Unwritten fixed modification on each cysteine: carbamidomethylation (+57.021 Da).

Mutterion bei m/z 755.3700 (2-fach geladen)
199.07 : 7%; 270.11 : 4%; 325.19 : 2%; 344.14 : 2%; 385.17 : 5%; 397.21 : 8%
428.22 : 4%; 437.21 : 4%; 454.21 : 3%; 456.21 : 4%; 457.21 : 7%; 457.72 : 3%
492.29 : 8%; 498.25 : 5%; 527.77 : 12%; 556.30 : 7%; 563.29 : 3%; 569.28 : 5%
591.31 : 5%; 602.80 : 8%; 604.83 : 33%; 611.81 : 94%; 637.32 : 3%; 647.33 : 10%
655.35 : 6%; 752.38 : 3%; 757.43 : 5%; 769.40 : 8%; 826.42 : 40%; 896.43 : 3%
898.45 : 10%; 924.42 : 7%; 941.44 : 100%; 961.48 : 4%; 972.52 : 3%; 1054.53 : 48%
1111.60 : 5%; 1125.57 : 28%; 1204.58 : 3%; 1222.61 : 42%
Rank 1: DTAPALN[Deamidated]GNYFGIR [0.99]
Modifications: deamidation on N7 | Calculated monoisotopic mass: 1508.7260 Da | Error: -0.3 ppm | Intensity explained: 78% | Residues the ladder does not order: D1-T2, F11-R14
Fragment annotation:
mz,ion
199.07,b2-H2O
270.11,b3-H2O
385.17,b4
397.21,internal PALN[Deamidated]
456.21,b5
492.29,y4
527.77,y9++
563.29,y10++
611.81,y11++
647.33,y12++
655.35,y5
752.38,y6-NH3
769.40,y6
826.42,y7
924.42,y8-NH3
941.44,y8
1054.53,y9
1125.57,y10
1222.61,y11

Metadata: The peptides result from digestion with trypsin.